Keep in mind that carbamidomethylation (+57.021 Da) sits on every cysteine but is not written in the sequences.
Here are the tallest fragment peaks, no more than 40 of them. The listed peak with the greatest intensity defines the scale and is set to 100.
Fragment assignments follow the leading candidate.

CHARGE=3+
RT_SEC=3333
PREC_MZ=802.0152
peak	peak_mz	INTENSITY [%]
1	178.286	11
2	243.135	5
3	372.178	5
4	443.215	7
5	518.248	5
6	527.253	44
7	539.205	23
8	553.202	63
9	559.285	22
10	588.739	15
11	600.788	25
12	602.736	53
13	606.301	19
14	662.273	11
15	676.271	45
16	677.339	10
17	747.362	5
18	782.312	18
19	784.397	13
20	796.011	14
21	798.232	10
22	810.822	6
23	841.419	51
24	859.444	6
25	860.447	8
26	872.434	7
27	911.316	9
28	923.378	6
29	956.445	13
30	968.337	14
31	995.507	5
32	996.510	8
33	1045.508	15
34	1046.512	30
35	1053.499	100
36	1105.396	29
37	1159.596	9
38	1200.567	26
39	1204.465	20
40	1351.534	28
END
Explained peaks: 1053.499 (y10+) | 553.202 (b10++) | 602.736 (b11++) | 841.419 (y8+) | 676.271 (b12++) | 527.253 (y10++) | 1105.396 (b10+) | 1351.534 (b12+) | 1200.567 (y11+) | 600.788 (y11++) | 559.285 (y5+) | 1204.465 (b11+) | 782.312 (b14++) | 968.337 (b9+) | 796.011 (precursor-H2O+++) | 956.445 (y9+) | 784.397 (y7+) | 798.232 (b7+) | 911.316 (b8+) | 872.434 (y16++) | 923.378 (b17++) | 810.822 (b15++) | 747.362 (y14++) | 518.248 (y10-H2O++)
Peptide: CGN(-nh3)CDAHLGHVFPDGPQPTGER, probability 70%

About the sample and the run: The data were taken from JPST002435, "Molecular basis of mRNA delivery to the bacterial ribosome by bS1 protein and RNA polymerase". The biological source of the sample is Escherichia coli. The sample: fraction: peptide SEC fraction 10. Proteins were subjected to digestion with trypsin. The spectra come from Orbitrap Fusion Lumos, and fragmentation was by HCD.